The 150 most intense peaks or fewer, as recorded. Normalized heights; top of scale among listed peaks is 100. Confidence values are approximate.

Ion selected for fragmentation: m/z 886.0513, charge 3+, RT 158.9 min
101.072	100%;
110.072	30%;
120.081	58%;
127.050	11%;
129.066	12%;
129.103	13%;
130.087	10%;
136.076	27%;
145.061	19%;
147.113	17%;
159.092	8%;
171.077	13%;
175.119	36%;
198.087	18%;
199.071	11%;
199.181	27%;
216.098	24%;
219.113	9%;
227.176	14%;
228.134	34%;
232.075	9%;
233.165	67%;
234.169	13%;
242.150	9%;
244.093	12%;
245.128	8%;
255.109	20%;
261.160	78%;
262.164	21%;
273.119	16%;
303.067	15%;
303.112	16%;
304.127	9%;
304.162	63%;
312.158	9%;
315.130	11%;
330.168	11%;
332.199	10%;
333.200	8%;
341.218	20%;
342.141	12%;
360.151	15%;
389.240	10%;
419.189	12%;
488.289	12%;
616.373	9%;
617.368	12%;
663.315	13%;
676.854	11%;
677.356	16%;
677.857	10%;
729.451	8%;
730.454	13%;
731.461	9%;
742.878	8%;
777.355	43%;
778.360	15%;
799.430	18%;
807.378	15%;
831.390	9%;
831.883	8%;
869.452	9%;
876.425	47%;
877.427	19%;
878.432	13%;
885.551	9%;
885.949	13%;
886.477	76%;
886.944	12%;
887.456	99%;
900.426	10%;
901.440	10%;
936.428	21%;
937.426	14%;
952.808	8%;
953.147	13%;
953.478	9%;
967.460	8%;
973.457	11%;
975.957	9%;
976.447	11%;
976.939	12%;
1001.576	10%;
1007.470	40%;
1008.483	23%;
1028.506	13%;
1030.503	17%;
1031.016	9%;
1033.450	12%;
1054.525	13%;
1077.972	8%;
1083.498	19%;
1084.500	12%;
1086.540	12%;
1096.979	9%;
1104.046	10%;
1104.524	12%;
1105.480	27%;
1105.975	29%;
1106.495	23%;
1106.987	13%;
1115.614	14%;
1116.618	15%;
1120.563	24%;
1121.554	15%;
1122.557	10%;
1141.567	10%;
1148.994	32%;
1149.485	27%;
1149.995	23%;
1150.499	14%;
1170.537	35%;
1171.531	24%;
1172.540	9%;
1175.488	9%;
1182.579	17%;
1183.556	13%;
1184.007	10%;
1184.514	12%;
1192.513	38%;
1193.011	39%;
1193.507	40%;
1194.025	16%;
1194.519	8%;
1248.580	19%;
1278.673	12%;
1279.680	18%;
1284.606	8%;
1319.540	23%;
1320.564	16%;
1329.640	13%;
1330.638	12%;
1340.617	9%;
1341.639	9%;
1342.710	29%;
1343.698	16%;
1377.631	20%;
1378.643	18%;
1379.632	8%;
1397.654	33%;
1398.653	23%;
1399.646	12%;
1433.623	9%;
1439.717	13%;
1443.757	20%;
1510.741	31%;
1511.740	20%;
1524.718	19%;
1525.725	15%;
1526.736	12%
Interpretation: GSQSSGSDSDSHFEQLMVNMLDER - confident
Calculated mass: 2655.1177 Da | Precursor error: +5.4 ppm | Matched intensity: 33% | Bond coverage: 14 of 23 | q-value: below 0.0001 | Protein: Liprin-alpha-2 (PPFIA2, O75334) | Species: Homo sapiens | Neutral mass: 2655.132 Da
Fragment ions: 101.072 immonium Q, 304.162 y2, 120.081 immonium F, 876.425 y7, 777.355 y6, 1007.470 y8, 1193.507 y21^2+ 2nd isotope, 1193.011 y21^2+ isotope, 1192.513 y21^2+, 175.119 y1, 1148.994 y20^2+, 110.072 immonium H, 1105.975 y19^2+ isotope, 1149.485 y20^2+ isotope, 1105.480 y19^2+, 1149.995 y20^2+ 2nd isotope, 255.109 b3-H2O, 877.427 y7 isotope, 145.061 b2, 1524.718 y12, 273.119 b3, 1525.725 y12 isotope, 778.360 y6 isotope, 360.151 b4, 1150.499 y20^2+ 3rd isotope, 663.315 y5, 878.432 y7 2nd isotope, 342.141 b4-H2O, 419.189 y3, 1033.450 y17^2+, 1184.514 y21-NH3^2+ isotope, 1526.736 y12 2nd isotope, 127.050 b2-H2O, 1184.007 y21-NH3^2+, 831.390 y13^2+, 245.128 a3

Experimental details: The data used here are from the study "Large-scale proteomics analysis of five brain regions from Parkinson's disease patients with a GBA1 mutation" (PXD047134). The sample originates from Homo sapiens. Sample details: material: brain tissue; clinical group: idiopathic Parkinson's disease. Proteolytic enzyme: trypsin. MS instrument: Q Exactive HF | fragmentation: HCD.